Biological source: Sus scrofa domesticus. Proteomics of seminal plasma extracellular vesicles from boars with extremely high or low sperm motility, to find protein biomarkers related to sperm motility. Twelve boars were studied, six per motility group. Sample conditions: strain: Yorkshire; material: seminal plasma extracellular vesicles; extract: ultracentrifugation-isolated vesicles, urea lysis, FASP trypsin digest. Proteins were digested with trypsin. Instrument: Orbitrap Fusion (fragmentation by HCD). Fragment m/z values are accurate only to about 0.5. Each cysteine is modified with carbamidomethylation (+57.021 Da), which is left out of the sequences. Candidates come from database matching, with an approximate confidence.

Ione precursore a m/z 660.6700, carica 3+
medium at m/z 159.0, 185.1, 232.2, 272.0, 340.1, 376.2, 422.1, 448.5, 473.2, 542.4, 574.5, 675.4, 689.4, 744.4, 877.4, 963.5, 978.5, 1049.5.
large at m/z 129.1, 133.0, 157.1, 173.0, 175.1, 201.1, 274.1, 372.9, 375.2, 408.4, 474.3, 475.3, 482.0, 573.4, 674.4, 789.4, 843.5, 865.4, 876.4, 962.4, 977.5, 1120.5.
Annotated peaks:
175.1 y1 +R
375.2 y3 +SL
474.3 y4 +V
573.4 y5 +V
674.4 y6 +T
789.4 y7 +N(+0.98)
876.4 y8 +S
977.5 y9 +T
542.4 b4
272.0 b4++
744.4 b6 +SD
372.9 b6++
843.5 b7 +V
422.1 b7++
157.1 y1-H2O
475.3 y4 13C
675.4 y6 13C
877.4 y8 13C
978.5 y9 13C
Possible peptides: {"KLYHSDVCTSN(+0.98)TVVSLR": 0.95}
Modifications: deamidation on N11
Mass error: +5.0 ppm
Intensity explained: 53%
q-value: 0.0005
Observed mass: 1978.988 Da
Order not fixed by the main ion series: K1-H4, S5-D6, S15-L16